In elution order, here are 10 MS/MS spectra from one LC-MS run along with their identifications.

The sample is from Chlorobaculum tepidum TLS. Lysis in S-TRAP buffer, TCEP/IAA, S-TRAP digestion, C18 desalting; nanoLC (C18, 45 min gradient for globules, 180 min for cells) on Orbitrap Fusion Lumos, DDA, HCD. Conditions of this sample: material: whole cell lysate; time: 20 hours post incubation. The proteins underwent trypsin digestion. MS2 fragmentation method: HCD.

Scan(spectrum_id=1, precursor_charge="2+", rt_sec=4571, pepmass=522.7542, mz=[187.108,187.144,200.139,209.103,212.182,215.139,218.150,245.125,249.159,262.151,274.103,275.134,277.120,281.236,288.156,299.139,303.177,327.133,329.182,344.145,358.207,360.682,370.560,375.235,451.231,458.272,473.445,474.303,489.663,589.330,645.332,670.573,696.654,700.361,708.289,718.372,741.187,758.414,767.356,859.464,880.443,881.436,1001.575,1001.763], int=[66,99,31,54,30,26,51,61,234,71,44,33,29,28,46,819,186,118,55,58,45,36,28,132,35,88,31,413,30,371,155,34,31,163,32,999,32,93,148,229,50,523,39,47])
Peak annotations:
y2	262.15
y3	375.24
y4	474.30
y5	589.33
y6	718.37
y7	881.44
b2	327.13
y2-17	245.13
y3-17	358.21
y6-18	700.36
a2	299.14
internal EDV	344.15
Match: YYEDVLSR (prob. 99%)
Precursor error: +1.4 ppm
Probable co-eluting peptide: SVTLNIDQR [z=2] - b2 187.11, b3 288.16, y2 303.18, y5 645.33, y6 758.41, y7 859.46

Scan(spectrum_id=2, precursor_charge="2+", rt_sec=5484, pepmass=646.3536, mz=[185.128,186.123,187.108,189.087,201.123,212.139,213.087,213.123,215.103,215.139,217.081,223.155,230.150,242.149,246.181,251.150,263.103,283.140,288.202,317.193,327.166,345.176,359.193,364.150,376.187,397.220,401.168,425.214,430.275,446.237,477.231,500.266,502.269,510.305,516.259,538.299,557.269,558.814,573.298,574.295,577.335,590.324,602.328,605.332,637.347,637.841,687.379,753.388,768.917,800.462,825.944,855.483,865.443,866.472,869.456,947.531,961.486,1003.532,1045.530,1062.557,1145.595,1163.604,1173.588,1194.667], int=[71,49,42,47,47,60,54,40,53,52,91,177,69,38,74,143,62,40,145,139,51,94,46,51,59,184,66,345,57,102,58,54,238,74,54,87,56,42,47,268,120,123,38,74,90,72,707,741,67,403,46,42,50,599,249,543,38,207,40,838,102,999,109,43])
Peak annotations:
y3	317.19
y4	446.24
y5	574.30
y6	687.38
y7	800.46
y8	947.53
y9	1062.56
y10	1163.60
b2	230.15
b3	345.18
b5	605.33
y5-17	557.27
y9-17	1045.53
y10-18	1145.60
y10-18^2	573.30
b2-18	212.14
b2-17	213.12
b3-18	327.17
a5	577.34
p-18^2	637.35
p-17^2	637.84
internal TD-28	189.09
internal TD	217.08
internal LQ	242.15
internal DF	263.10
internal TDF	364.15
internal DFI	376.19
internal TDFI	477.23
Match: KTDFILQEAAR (prob. 99%)
Precursor error: -0.4 ppm

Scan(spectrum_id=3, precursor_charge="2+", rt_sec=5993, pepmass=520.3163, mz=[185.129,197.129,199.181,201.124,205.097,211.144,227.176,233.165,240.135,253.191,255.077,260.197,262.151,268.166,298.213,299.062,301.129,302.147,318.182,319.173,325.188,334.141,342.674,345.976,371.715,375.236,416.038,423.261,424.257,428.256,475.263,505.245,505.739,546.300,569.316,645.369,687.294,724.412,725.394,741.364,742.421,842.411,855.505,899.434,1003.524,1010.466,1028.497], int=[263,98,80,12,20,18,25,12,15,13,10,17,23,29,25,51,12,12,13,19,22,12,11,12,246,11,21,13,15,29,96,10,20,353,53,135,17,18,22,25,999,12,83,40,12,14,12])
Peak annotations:
y2	262.15
y3	319.17
y5	475.26
y6	546.30
y7	645.37
y8	742.42
y8^2	371.72
y9	855.51
y9^2	428.26
b2	185.13
b3	298.21
y3-17	302.15
y8-18	724.41
y8-17	725.39
internal PV	197.13
internal II-28	199.18
internal IP	211.14
internal II	227.18
internal PVA	268.17
internal PVAG	325.19
internal PVAGV	424.26
Match: AIIPVAGVGSR (prob. 99%)
Precursor error: -0.5 ppm

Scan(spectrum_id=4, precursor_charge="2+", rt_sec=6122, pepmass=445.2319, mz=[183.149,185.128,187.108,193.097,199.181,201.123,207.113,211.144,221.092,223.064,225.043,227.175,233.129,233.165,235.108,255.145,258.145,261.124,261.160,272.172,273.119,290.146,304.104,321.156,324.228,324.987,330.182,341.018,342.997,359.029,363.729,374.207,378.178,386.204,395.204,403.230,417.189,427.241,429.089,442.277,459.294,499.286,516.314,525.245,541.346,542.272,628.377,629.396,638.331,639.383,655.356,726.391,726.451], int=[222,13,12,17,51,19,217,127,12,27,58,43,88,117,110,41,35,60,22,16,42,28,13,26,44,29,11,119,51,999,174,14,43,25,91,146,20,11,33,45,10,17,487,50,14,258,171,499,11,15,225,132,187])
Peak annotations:
y3	395.20
y4	542.27
y5	655.36
y6	726.39
b2	235.11
y2-17	321.16
y3-17	378.18
y4-17	525.25
y5-17	638.33
b3-18	330.18
a2	207.11
Match: YAIFGYR (prob. 99%)
Precursor error: -0.2 ppm
Probable co-eluting peptide: YPLLIDR [z=2] - b2 261.12, y2 290.15, b3 374.21, y3 403.23, y4 516.31, y5 629.40, y6 726.45

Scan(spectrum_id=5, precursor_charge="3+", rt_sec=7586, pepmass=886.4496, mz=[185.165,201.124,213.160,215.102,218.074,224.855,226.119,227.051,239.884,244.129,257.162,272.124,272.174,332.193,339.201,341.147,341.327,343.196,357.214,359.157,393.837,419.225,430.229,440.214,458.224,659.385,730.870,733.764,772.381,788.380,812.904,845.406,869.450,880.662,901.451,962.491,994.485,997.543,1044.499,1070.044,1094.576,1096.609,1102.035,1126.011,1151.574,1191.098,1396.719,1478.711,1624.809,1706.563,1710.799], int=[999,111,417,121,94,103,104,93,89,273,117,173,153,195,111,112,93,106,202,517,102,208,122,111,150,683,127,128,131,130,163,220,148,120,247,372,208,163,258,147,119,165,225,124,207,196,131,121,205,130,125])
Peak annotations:
y3	332.19
y4	419.23
y17^2	901.45
y18^2	994.49
b2	213.16
b4	357.21
y2-18	257.16
y11-64	1044.50
y14-64	1396.72
y16-64	1624.81
y17-64^2	869.45
y18-64^2	962.49
b4-18	339.20
a2	185.17
internal VSG-18	226.12
internal VSG	244.13
internal GVD	272.12
internal VSGV	343.20
internal SGVD	359.16
Match: LVSGVDVWLNNPVRPM[+15.9949]EASGTSGQK (prob. 90%)
Precursor error: -0.3 ppm

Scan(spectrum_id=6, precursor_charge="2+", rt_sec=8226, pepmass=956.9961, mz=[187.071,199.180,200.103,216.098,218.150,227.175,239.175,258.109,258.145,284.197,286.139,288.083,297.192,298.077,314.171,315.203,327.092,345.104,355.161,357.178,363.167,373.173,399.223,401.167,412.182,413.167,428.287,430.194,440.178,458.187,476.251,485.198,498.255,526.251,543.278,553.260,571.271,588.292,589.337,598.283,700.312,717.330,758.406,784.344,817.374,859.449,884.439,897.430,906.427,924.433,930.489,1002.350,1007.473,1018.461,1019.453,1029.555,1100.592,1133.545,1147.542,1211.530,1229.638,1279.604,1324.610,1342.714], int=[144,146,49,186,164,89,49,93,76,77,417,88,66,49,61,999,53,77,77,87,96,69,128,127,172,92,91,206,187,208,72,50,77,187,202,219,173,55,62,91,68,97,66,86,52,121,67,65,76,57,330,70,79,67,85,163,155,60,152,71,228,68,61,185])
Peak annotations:
y2	218.15
y3	315.20
y4	428.29
y8	758.41
y9	859.45
y10	930.49
y11	1029.56
y12	1100.59
y13	1229.64
y14	1342.71
b3	286.14
b4	401.17
b5	458.19
b6	571.27
b9	884.44
y3-18	297.19
b5-18	440.18
b6-18	553.26
a3	258.15
a4	373.17
a5	430.19
a6	543.28
internal GE	187.07
internal TGG	216.10
internal GLI	284.20
internal GDD	288.08
internal IEA	314.17
internal GDDG	345.10
internal DGLI	399.22
Match: IGDDGLIEAVATGGESIPAK (prob. 99%)
Precursor error: -0.7 ppm
Probable co-eluting peptide: LITNFIGM[+15.9949]TGSAFNDPAK [z=2] - b2 227.18, b5 589.34, y9 906.43, y10 1007.47, y12 1211.53, y13 1324.61

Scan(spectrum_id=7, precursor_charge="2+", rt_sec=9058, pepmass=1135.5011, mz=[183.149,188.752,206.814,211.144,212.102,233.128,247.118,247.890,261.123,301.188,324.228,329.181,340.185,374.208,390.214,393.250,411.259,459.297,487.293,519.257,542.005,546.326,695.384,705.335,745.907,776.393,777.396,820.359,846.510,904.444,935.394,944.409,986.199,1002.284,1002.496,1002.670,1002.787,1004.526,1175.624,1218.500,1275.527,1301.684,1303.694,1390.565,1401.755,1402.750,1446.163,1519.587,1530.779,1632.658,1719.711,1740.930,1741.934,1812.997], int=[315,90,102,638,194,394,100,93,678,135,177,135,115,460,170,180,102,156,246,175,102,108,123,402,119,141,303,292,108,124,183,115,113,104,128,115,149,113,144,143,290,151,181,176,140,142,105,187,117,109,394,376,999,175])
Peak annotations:
y3	390.21
y4	519.26
y5	705.34
y6	820.36
y7	935.39
b2	261.12
b3	374.21
b4	487.29
y10-64	1218.50
y11-64	1275.53
y15-64	1719.71
a2	233.13
a4	459.30
internal PII	324.23
internal PIIS	411.26
Match: YPIISIEDGM[+15.9949]AEDDWEGWK (prob. 90%)
Precursor error: -0.4 ppm

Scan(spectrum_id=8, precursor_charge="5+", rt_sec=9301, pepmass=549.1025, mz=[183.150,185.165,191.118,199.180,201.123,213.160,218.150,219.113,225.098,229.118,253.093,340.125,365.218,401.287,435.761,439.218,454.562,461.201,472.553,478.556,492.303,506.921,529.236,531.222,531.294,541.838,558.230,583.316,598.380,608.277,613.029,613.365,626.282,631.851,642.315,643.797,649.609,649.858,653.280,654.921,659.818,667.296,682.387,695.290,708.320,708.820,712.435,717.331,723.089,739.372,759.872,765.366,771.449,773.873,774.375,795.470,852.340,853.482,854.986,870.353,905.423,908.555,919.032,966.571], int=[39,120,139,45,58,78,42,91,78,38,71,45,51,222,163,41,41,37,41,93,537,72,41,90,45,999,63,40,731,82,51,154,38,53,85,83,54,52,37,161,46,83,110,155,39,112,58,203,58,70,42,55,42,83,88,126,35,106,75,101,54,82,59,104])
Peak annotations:
y3	401.29
y5	613.37
y7^2	435.76
y8^2	492.30
y9^2	541.84
y10^2	598.38
y11^2	654.92
y12^2	712.44
y15^2	854.99
y16^2	919.03
y16^3	613.03
b2	219.11
b5	558.23
b6	695.29
b8	905.42
b12^2	659.82
b13^2	717.33
b13^3	478.56
b14^2	773.87
y7-17	853.48
y8-17	966.57
b13-18^2	708.32
b13-17^2	708.82
b14-17^2	765.37
a2	191.12
a6	667.30
internal LV-28	185.17
internal DL-28	201.12
internal LV	213.16
internal SH	225.10
internal DL	229.12
internal HD	253.09
internal SHD	340.13
b14^2 M+1	774.38
Match: FASHDHPLKGNNDLLVITRPDIIR (prob. 99%)
Precursor error: -0.4 ppm

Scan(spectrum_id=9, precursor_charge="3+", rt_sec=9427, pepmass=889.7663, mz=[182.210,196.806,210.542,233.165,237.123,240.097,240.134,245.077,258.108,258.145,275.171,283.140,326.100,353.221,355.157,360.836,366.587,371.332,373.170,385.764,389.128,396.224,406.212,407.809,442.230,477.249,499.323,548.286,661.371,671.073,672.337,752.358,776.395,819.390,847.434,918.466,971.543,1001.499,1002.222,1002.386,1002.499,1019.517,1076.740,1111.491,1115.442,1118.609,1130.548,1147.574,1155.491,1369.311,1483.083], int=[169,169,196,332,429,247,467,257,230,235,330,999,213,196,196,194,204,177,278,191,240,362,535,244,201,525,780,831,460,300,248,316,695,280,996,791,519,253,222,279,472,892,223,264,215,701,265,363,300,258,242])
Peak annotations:
y3	275.17
y4	406.21
y5	477.25
y6	548.29
y7	661.37
y8	776.40
y9	847.43
y12	1147.57
b8	819.39
b9	918.47
y3-17	258.15
y11-17	1002.50
y12-17	1130.55
b7-18	672.34
b10-18	1001.50
a2	233.17
internal EQ-18	240.10
internal DE	245.08
internal EQ	258.11
internal SEGV	373.17
internal GSDE	389.13
Match: LFGSEGVEVTIGSDEQTAADIAAMGAK (prob. 90%)
Precursor error: +1.0 ppm

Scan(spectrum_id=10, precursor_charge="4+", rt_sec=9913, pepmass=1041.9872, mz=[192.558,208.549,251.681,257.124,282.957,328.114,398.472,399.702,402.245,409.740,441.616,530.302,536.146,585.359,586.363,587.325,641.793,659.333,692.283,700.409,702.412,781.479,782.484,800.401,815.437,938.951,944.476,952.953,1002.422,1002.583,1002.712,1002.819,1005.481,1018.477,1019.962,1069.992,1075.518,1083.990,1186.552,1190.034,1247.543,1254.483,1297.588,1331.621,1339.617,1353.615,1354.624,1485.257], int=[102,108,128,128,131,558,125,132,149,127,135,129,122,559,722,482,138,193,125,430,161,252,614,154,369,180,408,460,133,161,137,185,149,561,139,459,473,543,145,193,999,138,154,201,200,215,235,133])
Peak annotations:
y3	402.25
y4	530.30
y5	587.33
y6	700.41
y7	815.44
y8	944.48
y9	1075.52
y11	1331.62
b11^2	659.33
b16^2	952.95
b17^2	1018.48
b18^2	1083.99
b20^2	1190.03
b21^2	1247.54
b23^2	1353.62
y7-17^2	399.70
y10-17	1186.55
internal QQ	257.12
internal PDD	328.11
Match: GRELIAENRYDEISEEMMPDDVLQQQMEDLGQQVR (prob. 90%)
Precursor error: -0.0 ppm